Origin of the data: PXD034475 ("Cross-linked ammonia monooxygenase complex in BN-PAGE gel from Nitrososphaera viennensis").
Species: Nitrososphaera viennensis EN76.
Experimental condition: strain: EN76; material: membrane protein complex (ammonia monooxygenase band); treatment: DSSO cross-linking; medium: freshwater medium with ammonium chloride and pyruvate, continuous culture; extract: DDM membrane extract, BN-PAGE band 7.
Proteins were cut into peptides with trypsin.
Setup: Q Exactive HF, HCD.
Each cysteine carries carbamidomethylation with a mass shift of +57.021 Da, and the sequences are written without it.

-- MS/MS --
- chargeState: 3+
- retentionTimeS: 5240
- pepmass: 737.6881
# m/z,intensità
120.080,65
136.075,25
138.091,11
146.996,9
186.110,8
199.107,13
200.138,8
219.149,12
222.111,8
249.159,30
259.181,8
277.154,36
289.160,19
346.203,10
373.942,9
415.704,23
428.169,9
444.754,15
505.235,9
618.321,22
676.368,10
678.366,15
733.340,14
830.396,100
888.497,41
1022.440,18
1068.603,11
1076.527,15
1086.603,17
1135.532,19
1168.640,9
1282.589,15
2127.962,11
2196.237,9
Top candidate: unknown